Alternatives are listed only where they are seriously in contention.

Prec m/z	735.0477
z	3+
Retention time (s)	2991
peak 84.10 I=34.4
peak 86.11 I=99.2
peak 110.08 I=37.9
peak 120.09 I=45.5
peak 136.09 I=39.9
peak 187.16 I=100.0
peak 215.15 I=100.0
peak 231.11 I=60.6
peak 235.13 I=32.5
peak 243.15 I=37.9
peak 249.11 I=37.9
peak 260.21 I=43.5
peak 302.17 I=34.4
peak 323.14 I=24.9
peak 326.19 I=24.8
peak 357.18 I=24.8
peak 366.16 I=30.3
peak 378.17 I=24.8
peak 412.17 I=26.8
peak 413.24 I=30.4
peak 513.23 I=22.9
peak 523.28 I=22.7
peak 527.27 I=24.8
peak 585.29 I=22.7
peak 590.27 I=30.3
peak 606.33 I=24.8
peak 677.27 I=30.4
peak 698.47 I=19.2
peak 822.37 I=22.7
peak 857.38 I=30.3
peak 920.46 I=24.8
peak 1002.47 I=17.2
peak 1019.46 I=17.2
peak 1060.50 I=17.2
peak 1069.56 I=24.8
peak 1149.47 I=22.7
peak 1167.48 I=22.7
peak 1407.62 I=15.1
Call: unknown

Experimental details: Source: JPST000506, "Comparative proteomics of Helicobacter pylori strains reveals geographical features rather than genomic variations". Conditions of this sample: organism: Helicobacter pylori. The proteins had been digested by trypsin. Fragment tolerance: 0.5 m/z.